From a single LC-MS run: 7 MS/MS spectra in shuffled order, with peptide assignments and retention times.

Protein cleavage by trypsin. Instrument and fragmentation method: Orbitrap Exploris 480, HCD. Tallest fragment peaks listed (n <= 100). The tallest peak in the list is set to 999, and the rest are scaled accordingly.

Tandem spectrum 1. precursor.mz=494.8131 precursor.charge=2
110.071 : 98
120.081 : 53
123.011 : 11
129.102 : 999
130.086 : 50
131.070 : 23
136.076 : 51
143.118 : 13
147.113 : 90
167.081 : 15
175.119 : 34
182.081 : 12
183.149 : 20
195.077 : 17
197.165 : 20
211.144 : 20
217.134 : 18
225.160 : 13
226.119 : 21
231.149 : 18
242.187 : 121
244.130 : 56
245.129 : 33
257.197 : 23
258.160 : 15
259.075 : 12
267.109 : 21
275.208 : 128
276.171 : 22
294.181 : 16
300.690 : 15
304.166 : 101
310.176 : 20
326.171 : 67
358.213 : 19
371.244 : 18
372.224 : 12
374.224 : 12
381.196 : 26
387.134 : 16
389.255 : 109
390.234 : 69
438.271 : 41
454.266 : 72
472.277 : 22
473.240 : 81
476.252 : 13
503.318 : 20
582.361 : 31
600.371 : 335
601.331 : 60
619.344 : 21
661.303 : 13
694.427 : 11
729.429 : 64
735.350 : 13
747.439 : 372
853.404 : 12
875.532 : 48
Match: IKFPIDKK (99%)
Annotation:
m/z 120.081: imm. F
m/z 129.102: y1-H2O
m/z 130.086: y1-NH3
m/z 147.113: y1
m/z 183.149: int. PI-CO
m/z 211.144: int. PI
m/z 217.134: int. FP-CO
m/z 225.160: b2-NH3
m/z 242.187: b2
m/z 244.130: int. DK
m/z 245.129: int. FP
m/z 257.197: y2-H2O
m/z 275.208: y2
m/z 276.171: int. KF
m/z 300.690: y5^2
m/z 326.171: int. PID
m/z 358.213: int. FPI
m/z 371.244: b3-H2O
m/z 372.224: b3-NH3
m/z 374.224: y6^2
m/z 389.255: b3
m/z 390.234: y3
m/z 438.271: y7^2
m/z 454.266: int. PIDK
m/z 473.240: int. FPID
m/z 503.318: y4
m/z 582.361: b5-NH3
m/z 600.371: y5
m/z 729.429: y6-H2O
m/z 747.439: y6
m/z 875.532: y7
Retention time: 44.4 min

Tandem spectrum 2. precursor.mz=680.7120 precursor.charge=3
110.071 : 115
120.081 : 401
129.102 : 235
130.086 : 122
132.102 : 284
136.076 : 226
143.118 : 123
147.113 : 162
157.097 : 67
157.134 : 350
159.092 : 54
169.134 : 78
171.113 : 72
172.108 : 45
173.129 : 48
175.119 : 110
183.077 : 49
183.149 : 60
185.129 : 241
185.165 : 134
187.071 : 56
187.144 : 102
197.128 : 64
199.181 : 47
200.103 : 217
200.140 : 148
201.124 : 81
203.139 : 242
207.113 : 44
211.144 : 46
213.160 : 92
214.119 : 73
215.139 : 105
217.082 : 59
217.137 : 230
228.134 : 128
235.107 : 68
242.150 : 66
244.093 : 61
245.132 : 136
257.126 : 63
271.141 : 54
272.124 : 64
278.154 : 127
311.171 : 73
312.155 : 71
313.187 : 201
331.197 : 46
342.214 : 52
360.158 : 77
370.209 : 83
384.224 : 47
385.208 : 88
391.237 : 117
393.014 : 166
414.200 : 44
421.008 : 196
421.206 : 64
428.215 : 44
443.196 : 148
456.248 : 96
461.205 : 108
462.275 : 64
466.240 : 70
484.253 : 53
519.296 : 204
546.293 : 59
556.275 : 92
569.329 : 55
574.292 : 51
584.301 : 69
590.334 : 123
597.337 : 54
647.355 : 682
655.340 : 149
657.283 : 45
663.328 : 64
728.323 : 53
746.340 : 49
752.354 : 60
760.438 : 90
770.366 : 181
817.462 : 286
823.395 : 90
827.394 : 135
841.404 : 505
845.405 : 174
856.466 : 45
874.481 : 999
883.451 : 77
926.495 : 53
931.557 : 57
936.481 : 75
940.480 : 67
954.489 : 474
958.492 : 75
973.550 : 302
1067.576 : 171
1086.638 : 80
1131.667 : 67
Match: ALGGEQVDAILVGGIGAGALMK (99%)
Annotation:
m/z 129.102: y1-H2O
m/z 130.086: y1-NH3
m/z 143.118: int. LG-CO
m/z 147.113: y1
m/z 157.097: int. VG
m/z 157.134: a2
m/z 171.113: int. LG
m/z 185.129: b2
m/z 185.165: int. LV-CO
m/z 187.071: int. GE
m/z 200.103: int. AGA
m/z 200.140: int. QV-CO
m/z 213.160: int. LV
m/z 214.119: int. VGG
m/z 217.137: int. LM-CO
m/z 228.134: int. QV
m/z 242.150: b3
m/z 244.093: int. GGE
m/z 245.132: int. LM
m/z 257.126: int. GAGA
m/z 278.154: y2
m/z 313.187: int. AGAL
m/z 391.237: y3
m/z 414.200: int. GEQV
m/z 428.215: b5
m/z 462.275: y4
m/z 519.296: y5
m/z 556.275: b6
m/z 590.334: y6
m/z 647.355: y7
m/z 655.340: b7
m/z 752.354: b8-H2O
m/z 760.438: y8
m/z 770.366: b8
m/z 817.462: y9
m/z 823.395: b9-H2O
m/z 841.404: b9
m/z 874.481: y10
m/z 926.495: a10
m/z 936.481: b10-H2O
m/z 954.489: b10
m/z 973.550: y11
m/z 1067.576: b11
m/z 1086.638: y12
Retention time: 73.3 min

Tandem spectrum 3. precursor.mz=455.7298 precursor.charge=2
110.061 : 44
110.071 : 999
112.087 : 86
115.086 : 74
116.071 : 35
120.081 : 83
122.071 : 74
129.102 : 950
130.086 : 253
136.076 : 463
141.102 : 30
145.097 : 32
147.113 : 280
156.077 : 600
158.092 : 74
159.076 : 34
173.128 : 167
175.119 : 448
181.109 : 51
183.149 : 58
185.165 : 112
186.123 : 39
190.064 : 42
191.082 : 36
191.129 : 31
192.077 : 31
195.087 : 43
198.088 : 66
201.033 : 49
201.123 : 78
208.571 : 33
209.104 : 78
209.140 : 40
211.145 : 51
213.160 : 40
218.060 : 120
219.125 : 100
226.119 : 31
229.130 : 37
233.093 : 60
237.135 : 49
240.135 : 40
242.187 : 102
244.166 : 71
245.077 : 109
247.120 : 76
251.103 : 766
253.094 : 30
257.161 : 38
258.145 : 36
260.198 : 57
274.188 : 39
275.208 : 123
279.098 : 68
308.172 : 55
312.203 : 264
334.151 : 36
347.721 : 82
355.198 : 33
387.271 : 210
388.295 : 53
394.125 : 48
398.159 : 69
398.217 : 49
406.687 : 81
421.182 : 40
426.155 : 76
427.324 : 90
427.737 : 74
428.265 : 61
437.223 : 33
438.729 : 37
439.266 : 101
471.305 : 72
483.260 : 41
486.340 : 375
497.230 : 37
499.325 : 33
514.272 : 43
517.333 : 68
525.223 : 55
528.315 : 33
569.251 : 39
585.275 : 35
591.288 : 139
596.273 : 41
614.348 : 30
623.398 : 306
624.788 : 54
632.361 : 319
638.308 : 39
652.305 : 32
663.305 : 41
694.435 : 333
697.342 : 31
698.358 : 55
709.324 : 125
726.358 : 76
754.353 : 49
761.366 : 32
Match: DYDEIKK (99%)
Annotation:
m/z 129.102: y1-H2O
m/z 130.086: y1-NH3
m/z 136.076: imm. Y
m/z 147.113: y1
m/z 251.103: a2
m/z 275.208: y2
m/z 279.098: b2
m/z 308.172: y5-NH3^2
m/z 388.295: y3
m/z 394.125: b3
m/z 398.217: y6^2
m/z 499.325: y4-H2O
m/z 517.333: y4
m/z 614.348: y5-H2O
m/z 632.361: y5
Likely co-fragmented peptide: GC(+57.02)AHVIVR [z=2] - y1 175.119, b2 218.060, y2 274.188, y3 387.271, b4 426.155, y4 486.340, b5 525.223, y5 623.398, b6 638.308, y6 694.435
Retention time: 34.6 min

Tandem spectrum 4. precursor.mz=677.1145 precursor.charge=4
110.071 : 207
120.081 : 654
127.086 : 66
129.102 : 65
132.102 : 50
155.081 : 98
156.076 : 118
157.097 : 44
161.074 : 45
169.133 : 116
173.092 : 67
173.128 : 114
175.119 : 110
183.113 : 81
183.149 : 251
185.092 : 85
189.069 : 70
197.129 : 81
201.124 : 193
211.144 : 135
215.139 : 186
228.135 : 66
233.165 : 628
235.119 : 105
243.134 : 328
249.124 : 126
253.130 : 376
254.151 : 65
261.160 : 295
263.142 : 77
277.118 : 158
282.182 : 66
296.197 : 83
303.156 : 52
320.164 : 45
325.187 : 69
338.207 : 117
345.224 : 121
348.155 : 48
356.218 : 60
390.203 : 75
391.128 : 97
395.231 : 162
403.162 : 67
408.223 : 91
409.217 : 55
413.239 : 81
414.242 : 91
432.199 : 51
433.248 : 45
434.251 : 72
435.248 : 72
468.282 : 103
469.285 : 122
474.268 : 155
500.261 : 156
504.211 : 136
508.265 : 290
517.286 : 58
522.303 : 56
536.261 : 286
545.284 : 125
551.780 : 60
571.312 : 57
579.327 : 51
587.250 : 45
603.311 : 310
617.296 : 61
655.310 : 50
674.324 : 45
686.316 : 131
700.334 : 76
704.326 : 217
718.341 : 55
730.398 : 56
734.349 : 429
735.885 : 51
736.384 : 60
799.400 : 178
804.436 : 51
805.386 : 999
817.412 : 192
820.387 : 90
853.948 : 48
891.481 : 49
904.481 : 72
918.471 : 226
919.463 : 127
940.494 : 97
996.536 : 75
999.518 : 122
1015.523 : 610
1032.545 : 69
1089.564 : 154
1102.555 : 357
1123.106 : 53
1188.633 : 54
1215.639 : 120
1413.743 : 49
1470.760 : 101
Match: IFEAGPVIATHVGPGAVGLVFHPWPH (99%)
Annotation:
m/z 110.071: imm. H
m/z 120.081: imm. F
m/z 156.076: y1
m/z 228.135: int. GAV
m/z 233.165: a2
m/z 235.119: y2-H2O
m/z 253.130: y2
m/z 254.151: int. GPV
m/z 261.160: b2
m/z 325.187: int. AGPV
m/z 348.155: int. FEA
m/z 390.203: b3
m/z 409.217: int. ATHV
m/z 536.261: y4
m/z 545.284: y9^2
m/z 735.885: y14^2
m/z 736.384: y14^2 isotope
m/z 820.387: y6
m/z 853.948: y16^2
m/z 904.481: y17^2
m/z 919.463: y7
m/z 996.536: y19^2
m/z 1032.545: y8
m/z 1089.564: y9
m/z 1123.106: y22^2
m/z 1188.633: y10
m/z 1413.743: y13
m/z 1470.760: y14
Likely co-fragmented peptide: VTITC(+57.02)EIISPIAMEEGLR [z=3] - y1 175.119, b2 201.124, y3 345.224, y4 474.268, y5 603.311, b6 704.326, y6 734.349, y7 805.386, b7 817.412, y8 918.471, y9 1015.523, y10 1102.555, y11 1215.639
Retention time: 71.8 min

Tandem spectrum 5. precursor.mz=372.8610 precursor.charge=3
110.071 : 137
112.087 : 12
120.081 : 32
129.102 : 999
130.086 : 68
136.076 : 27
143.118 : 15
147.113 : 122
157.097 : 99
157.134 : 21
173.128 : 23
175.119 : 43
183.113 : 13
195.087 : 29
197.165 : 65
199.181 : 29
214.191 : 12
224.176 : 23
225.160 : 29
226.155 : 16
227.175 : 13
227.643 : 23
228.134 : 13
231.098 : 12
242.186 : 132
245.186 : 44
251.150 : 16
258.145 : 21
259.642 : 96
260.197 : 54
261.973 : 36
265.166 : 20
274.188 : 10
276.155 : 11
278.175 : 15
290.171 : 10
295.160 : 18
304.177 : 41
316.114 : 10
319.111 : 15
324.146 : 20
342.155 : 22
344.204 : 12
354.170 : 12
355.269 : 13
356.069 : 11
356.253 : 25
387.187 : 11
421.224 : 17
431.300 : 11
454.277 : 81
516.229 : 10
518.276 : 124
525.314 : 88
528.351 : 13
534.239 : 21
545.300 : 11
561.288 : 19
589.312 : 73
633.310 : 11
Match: HGFKIEEEK (99%)
Annotation:
m/z 110.071: imm. H
m/z 120.081: imm. F
m/z 129.102: y1-H2O
m/z 130.086: y1-NH3
m/z 147.113: y1
m/z 195.087: b2
m/z 258.145: y2-H2O
m/z 276.155: y2
m/z 324.146: b3-H2O
m/z 342.155: b3
m/z 387.187: y3-H2O
m/z 516.229: y4-H2O
m/z 534.239: y4
Retention time: 37.0 min

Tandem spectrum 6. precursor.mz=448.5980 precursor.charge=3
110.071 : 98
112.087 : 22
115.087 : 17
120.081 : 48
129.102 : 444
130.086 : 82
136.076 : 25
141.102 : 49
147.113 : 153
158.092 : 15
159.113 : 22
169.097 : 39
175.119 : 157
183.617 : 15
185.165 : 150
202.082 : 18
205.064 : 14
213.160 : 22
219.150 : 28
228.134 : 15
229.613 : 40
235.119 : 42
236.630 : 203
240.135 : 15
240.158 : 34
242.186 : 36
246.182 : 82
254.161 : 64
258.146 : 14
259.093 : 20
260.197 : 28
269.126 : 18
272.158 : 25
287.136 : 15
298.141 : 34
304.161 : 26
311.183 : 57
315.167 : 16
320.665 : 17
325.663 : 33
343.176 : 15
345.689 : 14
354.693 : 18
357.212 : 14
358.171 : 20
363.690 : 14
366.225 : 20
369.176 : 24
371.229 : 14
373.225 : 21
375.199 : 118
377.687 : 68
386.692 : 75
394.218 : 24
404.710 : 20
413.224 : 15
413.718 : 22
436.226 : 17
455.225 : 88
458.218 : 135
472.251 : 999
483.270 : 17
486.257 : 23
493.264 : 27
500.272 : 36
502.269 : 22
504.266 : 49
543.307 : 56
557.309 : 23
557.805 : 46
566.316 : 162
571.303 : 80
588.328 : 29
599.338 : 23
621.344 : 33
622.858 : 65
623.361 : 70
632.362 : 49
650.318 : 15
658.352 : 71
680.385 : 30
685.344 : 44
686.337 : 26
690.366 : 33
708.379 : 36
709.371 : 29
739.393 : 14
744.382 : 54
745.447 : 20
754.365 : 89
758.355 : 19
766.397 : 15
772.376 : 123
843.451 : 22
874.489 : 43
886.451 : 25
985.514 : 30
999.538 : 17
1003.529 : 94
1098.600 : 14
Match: VLKEEIKEEVK (99%)
Annotation:
m/z 129.102: y1-H2O
m/z 130.086: y1-NH3
m/z 147.113: y1
m/z 185.165: a2
m/z 213.160: b2
m/z 246.182: y2
m/z 357.212: y3-H2O
m/z 371.229: int. LKE
m/z 373.225: y6^2
m/z 486.257: y4-H2O
m/z 493.264: y8-H2O^2
m/z 500.272: int. LKEE
m/z 502.269: y8^2
m/z 504.266: y4
m/z 557.309: y9-H2O^2
m/z 557.805: y9-NH3^2
m/z 566.316: y9^2
m/z 599.338: b5
m/z 622.858: y10^2
m/z 623.361: y10^2 isotope
m/z 632.362: y5
m/z 745.447: y6
m/z 874.489: y7
m/z 985.514: y8-H2O
m/z 1003.529: y8
m/z 1098.600: b9
Likely co-fragmented peptide: RPGM(+15.99)INSVPAER [z=3] - y1 175.119, b2 254.161, y2 304.161, b3 311.183, y3 375.199, b4 458.218, y4 472.251, b5 571.303, y6 658.352, b6 685.344, b7 772.376
Retention time: 40.4 min

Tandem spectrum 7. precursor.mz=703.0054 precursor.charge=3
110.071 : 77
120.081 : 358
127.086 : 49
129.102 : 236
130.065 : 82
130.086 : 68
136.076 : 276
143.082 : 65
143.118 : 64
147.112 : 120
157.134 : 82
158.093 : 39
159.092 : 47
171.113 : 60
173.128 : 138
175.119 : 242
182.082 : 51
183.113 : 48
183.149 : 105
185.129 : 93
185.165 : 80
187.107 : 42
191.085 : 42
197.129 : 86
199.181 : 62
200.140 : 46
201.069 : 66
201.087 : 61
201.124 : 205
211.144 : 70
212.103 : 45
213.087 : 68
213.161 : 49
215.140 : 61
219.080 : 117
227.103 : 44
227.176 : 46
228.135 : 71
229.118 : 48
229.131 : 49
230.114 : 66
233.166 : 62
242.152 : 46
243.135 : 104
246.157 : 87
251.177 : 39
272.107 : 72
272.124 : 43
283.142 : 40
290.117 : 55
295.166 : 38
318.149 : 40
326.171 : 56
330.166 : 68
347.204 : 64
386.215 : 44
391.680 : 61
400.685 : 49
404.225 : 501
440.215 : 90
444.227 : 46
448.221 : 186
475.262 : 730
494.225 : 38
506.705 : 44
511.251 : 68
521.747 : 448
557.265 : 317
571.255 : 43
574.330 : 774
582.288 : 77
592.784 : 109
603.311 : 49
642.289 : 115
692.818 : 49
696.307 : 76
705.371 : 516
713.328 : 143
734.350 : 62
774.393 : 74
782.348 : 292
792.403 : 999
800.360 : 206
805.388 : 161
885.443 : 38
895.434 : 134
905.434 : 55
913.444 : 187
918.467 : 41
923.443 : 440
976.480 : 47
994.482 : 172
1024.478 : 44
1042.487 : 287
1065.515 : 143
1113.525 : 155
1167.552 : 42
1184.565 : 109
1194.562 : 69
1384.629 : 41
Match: MPDLNAASIEAAMSMVAGTAR (98%)
Annotation:
m/z 143.082: int. AA
m/z 143.118: int. VA-CO
m/z 158.093: y1-NH3
m/z 171.113: int. VA
m/z 173.128: int. SI-CO
m/z 175.119: y1
m/z 183.113: int. SI-H2O
m/z 191.085: int. MS-CO
m/z 200.140: int. LN-CO
m/z 201.069: int. MS-H2O
m/z 201.087: int. EA
m/z 201.124: int. SI
m/z 212.103: int. AAS-H2O
m/z 213.087: int. PD
m/z 215.140: int. IE-CO
m/z 219.080: int. MS
m/z 228.135: int. LN
m/z 229.118: int. DL
m/z 229.131: y2-NH3
m/z 230.114: int. AAS
m/z 243.135: int. IE
m/z 246.157: y2
m/z 272.107: int. AMS-H2O
m/z 272.124: int. EAA
m/z 290.117: int. AMS
m/z 318.149: int. SMV
m/z 326.171: int. PDL
m/z 330.166: int. SIE
m/z 347.204: y3
m/z 386.215: y4-H2O
m/z 404.225: y4
m/z 440.215: int. PDLN
m/z 475.262: y5
m/z 511.251: int. PDLNA
m/z 571.255: b5
m/z 574.330: y6
m/z 582.288: int. PDLNAA
m/z 642.289: b6
m/z 696.307: b7-NH3
m/z 705.371: y7
m/z 713.328: b7
m/z 774.393: y8-H2O
m/z 782.348: b8-H2O
m/z 792.403: y8
m/z 800.360: b8
m/z 895.434: b9-H2O
m/z 905.434: y9-H2O
m/z 913.444: b9
m/z 923.443: y9
m/z 994.482: y10
m/z 1024.478: b10-H2O
m/z 1042.487: b10
m/z 1065.515: y11
m/z 1113.525: b11
m/z 1184.565: b12
m/z 1194.562: y12
m/z 1384.629: b14-H2O
Retention time: 76.7 min